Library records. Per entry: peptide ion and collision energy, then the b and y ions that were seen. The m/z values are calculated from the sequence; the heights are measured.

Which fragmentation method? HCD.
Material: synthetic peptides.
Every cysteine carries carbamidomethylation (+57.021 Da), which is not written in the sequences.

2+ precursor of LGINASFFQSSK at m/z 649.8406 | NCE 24
'147.113','0.06' <y1> | '171.113','0.14' <b2> | '234.145','0.11' <y2> | '284.197','0.26' <b3> | '321.177','0.32' <y3> |
'398.240','0.26' <b4> | '449.235','0.18' <y4> | '469.277','0.26' <b5> | '508.246','0.10' <y9^2> | '564.788','0.34' <y10^2> |
'593.299','0.07' <y11^2> | '596.304','0.31' <y5> | '703.377','0.04' <b7> | '743.372','0.36' <y6> | '830.404','1.00' <y7> |
'850.446','0.03' <b8> | '901.441','0.50' <y8> | '978.504','0.04' <b9> | '1015.484','0.88' <y9> | '1065.536','0.01' <b10> |
'1128.568','0.05' <y10> | '1185.590','0.16' <y11>

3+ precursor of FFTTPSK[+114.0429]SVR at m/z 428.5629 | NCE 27
'175.119','0.06' <y1> | '274.187','0.03' <y2> | '295.144','0.14' <b2> | '302.182','0.02' <y4^2> | '345.698','0.02' <y5^2> |
'361.219','0.21' <y3> | '394.225','1.00' <y6^2> | '396.192','0.04' <b3> | '444.749','0.16' <y7^2> | '495.272','0.05' <y8^2> |
'497.239','0.01' <b4> | '568.807','0.03' <y9^2> | '603.357','0.09' <y4> | '690.389','0.13' <y5> | '787.442','0.54' <y6> |
'888.490','0.06' <y7> | '989.537','0.01' <y8>

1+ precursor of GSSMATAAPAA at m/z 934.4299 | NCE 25
'258.145','0.11' <y3> | '329.182','0.07' <y4> | '363.133','0.05' <b4> | '400.219','0.01' <y5> | '434.170','0.09' <b5> |
'501.267','0.03' <y6> | '535.218','0.11' <b6> | '572.304','0.01' <y7> | '606.255','0.33' <b7> | '677.292','1.00' <b8> |
'774.345','0.03' <b9> | '845.382','0.09' <b10>

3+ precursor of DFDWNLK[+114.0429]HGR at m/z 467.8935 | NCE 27
'175.119','0.04' <y1> | '232.140','0.06' <y2> | '263.103','0.11' <b2> | '306.172','0.02' <y4^2> | '362.714','0.05' <y5^2> |
'369.199','0.18' <y3> | '378.130','0.03' <b3> | '419.736','0.16' <y6^2> | '512.775','0.37' <y7^2> | '570.289','1.00' <y8^2> |
'611.337','0.12' <y4> | '643.823','0.06' <y9^2> | '724.421','0.09' <y5> | '838.464','0.10' <y6>

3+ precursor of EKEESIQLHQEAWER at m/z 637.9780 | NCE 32
'175.119','0.40' <y1> | '258.145','0.14' <b2> | '304.162','0.13' <y2> | '387.187','0.25' <b3> | '478.223','0.67' <y7^2> |
'490.241','0.22' <y3> | '516.230','0.05' <b4> | '534.765','0.24' <y8^2> | '547.777','0.05' <b9^2> | '561.278','0.43' <y4> |
'598.794','0.27' <y9^2> | '611.807','0.02' <b10^2> | '655.336','0.35' <y10^2> | '676.328','0.02' <b11^2> | '690.321','0.67' <y5> |
'698.852','0.78' <y11^2> | '716.346','0.03' <b6> | '763.373','0.60' <y12^2> | '818.379','0.97' <y6> | '827.895','1.00' <y13^2> |
'844.405','0.03' <b7> | '891.942','0.03' <y14^2> | '955.438','0.78' <y7> | '1068.522','0.32' <y8> | '1196.581','0.19' <y9> |
'1396.697','0.02' <y11>

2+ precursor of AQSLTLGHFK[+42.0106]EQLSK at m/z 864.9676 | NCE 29
'147.113','0.18' <y1> | '200.103','0.54' <b2> | '234.145','0.46' <y2> | '287.135','0.51' <b3> | '347.229','0.16' <y3> |
'475.287','0.17' <y4> | '665.362','0.46' <y11^2> | '721.904','0.18' <y12^2> | '765.420','0.81' <y13^2> | '774.436','0.18' <y6> |
'808.431','0.15' <b8> | '921.504','0.26' <y7> | '1058.563','0.61' <y8> | '1115.584','1.00' <y9> | '1228.668','0.83' <y10> |
'1329.716','0.80' <y11> | '1529.832','0.20' <y13>

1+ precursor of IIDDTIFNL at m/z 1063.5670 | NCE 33
'227.175','0.41' <b2> | '246.145','0.11' <y2> | '342.202','0.24' <b3> | '393.213','0.11' <y3> | '457.229','0.21' <b4> |
'558.277','1.00' <b5> | '607.345','0.03' <y5> | '671.361','0.13' <b6> | '818.429','0.05' <b7>

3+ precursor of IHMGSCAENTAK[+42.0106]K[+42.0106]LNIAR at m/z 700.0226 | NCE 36
'175.119','0.32' <y1> | '246.156','0.27' <y2> | '251.150','0.50' <b2> | '359.240','0.19' <y3> | '378.740','0.03' <y6^2> |
'379.160','0.02' <b7^2> | '382.191','0.23' <b3> | '439.212','0.02' <b4> | '463.793','0.09' <y7^2> | '473.283','0.65' <y4> |
'526.244','0.03' <b5> | '586.367','0.83' <y5> | '686.275','0.12' <b6> | '756.473','0.94' <y6> | '757.312','0.23' <b7> |
'886.355','0.25' <b8> | '926.578','1.00' <y7> | '997.615','0.55' <y8> | '1000.398','0.17' <b9> | '1098.663','0.14' <y9> |
'1101.445','0.03' <b10> | '1172.482','0.12' <b11> | '1212.706','0.08' <y10> | '1342.588','0.07' <b12>

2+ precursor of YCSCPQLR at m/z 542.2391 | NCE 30
'175.119','0.06' <y1> | '257.161','0.02' <y4^2> | '288.203','0.02' <y2> | '324.101','0.21' <b2> | '337.176','0.02' <y5^2> |
'411.133','0.03' <b3> | '416.262','0.02' <y3> | '460.707','0.10' <y7^2> | '513.314','0.54' <y4> | '673.345','0.20' <y5> |
'760.377','1.00' <y6> | '920.408','0.22' <y7>

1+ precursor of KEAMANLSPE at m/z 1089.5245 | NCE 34
'245.113','0.57' <y2> | '258.145','0.19' <b2> | '329.182','0.25' <b3> | '332.145','0.16' <y3> | '460.222','0.25' <b4> |
'531.260','0.64' <b5> | '559.272','0.02' <y5> | '645.302','0.34' <b6> | '758.387','0.72' <b7> | '845.419','1.00' <b8> |
'942.471','0.10' <b9>

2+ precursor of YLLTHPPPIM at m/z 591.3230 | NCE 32
'150.058','0.36' <y1> | '263.142','0.04' <y2> | '277.155','0.34' <b2> | '360.195','0.07' <y3> | '363.203','0.08' <b6^2> |
'390.239','0.02' <b3> | '411.729','0.20' <b7^2> | '457.248','0.24' <y4> | '460.255','0.07' <b8^2> | '491.286','0.02' <b4> |
'554.301','1.00' <y5> | '628.345','0.17' <b5> | '691.360','0.07' <y6> | '725.398','0.16' <b6> | '792.407','0.07' <y7> |
'822.451','0.12' <b7> | '905.491','0.35' <y8> | '919.504','0.02' <b8> | '1018.575','0.07' <y9> | '1032.588','0.15' <b9>